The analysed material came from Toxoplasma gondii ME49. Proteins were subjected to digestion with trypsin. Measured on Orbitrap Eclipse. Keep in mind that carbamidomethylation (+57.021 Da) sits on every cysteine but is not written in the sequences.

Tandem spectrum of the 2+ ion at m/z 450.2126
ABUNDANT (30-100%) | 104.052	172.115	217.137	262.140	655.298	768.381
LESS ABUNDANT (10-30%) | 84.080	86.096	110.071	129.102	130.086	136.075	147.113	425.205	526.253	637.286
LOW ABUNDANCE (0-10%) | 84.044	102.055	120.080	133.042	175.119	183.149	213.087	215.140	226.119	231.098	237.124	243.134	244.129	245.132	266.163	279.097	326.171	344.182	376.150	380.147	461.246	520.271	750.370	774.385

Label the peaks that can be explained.
y1 (147.113), y2 (262.140), y3 (425.205), y4 (526.253), y5 (655.298), y6 (768.381), b2 (245.132), y1-H2O (129.102), y1-NH3 (130.086), y2-H2O (244.129), y5-H2O (637.286), y6-H2O (750.370), a2 (217.137), internal ET-H2O (213.087), internal LE-CO (215.140), internal ET (231.098), internal LE (243.134), internal YD (279.097), internal LET-H2O (326.171), internal LET (344.182), internal TYD (380.147), Imm-E-H2O (84.044), Imm-K-NH3 (84.080), Imm-L/I (86.096), Imm-E (102.055), Imm-M (104.052), Imm-Y (136.075)

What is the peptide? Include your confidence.
MLETYDK
Reliability: 99%

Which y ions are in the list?
y1, y2, y3, y4, y5 and y6.

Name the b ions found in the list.
b2.

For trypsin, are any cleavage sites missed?
Zero missed sites.

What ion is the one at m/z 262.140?
The ion y2 accounts for m/z 262.140: the last 2 residues (DK), charge 1+.